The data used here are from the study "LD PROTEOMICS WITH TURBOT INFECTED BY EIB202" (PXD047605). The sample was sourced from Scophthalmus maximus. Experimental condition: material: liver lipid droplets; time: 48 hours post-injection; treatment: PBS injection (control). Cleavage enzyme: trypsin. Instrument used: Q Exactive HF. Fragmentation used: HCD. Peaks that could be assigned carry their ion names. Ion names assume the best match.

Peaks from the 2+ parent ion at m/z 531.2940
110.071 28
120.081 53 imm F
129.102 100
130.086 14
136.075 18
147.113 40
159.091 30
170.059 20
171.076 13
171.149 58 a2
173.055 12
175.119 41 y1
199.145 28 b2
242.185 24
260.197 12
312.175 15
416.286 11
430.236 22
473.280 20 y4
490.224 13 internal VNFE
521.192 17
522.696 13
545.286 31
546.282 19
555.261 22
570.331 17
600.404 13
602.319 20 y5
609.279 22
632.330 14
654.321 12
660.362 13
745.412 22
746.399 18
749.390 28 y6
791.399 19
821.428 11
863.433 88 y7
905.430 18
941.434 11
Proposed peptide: VVNFEVQAR, fairly high, 90%
Elemental formula: C47H76N14O14
Theoretical neutral mass: 1060.5665 Da
Mass error: +6.5 ppm
Bond coverage: 5 of 8
Precursor neutral mass: 1060.573 Da
Order taken from the database: V6-A8